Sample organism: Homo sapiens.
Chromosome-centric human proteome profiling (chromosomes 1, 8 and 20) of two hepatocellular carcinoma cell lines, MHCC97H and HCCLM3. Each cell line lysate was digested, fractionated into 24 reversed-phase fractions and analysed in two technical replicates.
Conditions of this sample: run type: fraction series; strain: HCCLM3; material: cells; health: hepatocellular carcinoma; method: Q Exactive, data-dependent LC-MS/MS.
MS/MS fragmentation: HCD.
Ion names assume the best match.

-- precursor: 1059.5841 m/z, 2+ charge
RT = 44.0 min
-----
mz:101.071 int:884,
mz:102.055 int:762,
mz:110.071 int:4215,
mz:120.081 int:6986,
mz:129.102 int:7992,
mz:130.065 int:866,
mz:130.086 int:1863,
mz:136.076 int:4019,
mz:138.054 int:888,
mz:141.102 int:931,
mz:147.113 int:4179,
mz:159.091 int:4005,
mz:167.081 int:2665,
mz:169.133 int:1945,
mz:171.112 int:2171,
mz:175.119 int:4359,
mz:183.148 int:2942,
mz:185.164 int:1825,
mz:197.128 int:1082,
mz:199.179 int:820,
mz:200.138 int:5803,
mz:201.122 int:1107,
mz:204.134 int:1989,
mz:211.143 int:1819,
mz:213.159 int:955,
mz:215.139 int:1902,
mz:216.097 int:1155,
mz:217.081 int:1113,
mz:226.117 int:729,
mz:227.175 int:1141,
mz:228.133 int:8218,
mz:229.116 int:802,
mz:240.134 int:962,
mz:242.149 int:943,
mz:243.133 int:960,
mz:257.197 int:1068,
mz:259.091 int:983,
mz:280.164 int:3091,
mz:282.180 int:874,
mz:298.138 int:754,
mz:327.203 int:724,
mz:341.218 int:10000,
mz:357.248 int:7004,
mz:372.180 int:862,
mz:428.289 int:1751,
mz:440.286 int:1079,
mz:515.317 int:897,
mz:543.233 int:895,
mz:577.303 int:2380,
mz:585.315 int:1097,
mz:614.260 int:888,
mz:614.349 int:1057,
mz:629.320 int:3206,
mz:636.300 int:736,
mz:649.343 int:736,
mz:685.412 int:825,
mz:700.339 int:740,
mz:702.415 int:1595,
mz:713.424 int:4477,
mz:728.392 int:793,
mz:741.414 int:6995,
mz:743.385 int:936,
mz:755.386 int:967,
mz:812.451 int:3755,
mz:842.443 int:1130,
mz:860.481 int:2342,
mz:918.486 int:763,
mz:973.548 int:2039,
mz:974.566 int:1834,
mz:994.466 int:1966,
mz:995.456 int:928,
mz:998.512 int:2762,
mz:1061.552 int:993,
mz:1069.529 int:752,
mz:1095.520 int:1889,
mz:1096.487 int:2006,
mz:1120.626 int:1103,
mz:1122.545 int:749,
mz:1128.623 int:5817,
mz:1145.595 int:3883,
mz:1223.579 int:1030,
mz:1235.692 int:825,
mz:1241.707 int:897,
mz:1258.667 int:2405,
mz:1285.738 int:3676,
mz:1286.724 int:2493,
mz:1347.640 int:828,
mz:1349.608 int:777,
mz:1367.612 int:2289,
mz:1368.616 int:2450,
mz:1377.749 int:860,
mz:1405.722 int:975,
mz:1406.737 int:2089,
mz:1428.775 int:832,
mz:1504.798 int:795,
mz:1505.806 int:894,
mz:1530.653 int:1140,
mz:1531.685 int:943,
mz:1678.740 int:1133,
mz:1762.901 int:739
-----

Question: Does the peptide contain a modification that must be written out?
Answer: No, there is none to report.

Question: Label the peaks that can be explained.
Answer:
m/z 129.10: y1-H2O
m/z 357.25: y3
m/z 741.41: y7
m/z 120.08: Imm-F
m/z 713.42: b6
m/z 147.11: y1
m/z 159.09: Imm-W
m/z 1145.60: y10
m/z 812.45: y8
m/z 998.51: y9
m/z 1258.67: y11
m/z 860.48: b7
m/z 130.09: y1-NH3
m/z 428.29: y4
m/z 1120.63: b9
m/z 257.20: b2
m/z 614.35: b5
m/z 515.32: y5
m/z 1505.81: y13 13C
m/z 282.18: internal APL
m/z 1377.75: b11
m/z 1504.80: y13
m/z 102.06: Imm-E
m/z 298.14: internal APE

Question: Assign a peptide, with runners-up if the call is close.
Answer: KKEDLVFIFWAPESAPLK, probability 99%

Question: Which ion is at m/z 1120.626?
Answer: m/z 1120.626 represents b9, namely the first 9 residues (KKEDLVFIF), charge 1+.